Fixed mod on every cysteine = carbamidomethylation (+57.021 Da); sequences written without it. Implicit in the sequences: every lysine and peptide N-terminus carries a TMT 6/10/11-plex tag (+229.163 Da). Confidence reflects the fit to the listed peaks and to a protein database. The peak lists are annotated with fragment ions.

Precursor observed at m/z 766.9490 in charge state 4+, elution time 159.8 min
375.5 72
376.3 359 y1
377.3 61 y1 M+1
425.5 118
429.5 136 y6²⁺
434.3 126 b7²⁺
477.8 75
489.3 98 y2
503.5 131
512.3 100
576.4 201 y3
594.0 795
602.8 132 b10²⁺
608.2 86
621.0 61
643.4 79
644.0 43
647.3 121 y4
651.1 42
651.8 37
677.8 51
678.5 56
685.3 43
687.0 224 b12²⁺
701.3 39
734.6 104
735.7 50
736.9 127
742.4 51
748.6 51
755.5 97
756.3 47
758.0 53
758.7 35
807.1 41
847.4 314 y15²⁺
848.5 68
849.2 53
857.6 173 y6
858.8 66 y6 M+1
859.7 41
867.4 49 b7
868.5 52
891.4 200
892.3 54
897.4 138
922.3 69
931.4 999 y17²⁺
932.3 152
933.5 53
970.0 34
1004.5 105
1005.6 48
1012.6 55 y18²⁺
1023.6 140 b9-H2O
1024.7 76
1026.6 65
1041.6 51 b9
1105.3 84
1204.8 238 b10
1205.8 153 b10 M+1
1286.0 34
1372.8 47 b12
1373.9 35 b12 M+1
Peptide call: VLGGPTLSSYPAPLISPDAAAPLASIK (prob. 90%)
Molecular formula: C136[13C]8H236N30[15N]2O40 | Theoretical neutral mass: 3063.7626 Da | Mass error: +1.4 ppm | Bond coverage: 9 of 26 | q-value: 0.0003 | Source protein: Man1/Src1-like C-terminal domain-containing protein (PAPYR_8339, A0ABQ8UGJ0) | Protein's organism: Paratrimastix pyriformis | Residues the ladder does not order: V1-L7, P11-A12, P13-A21, P22-L23

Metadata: Material from Paratrimastix pyriformis was analysed. Sample details: material: cells; tmt channels: differential centrifugation subcellular fractions (LOPIT). For digestion, trypsin was used. The mass spectrometer used was Orbitrap Fusion, with CID as the fragmentation method. Fragment masses are of low resolution, good to about 0.5 m/z.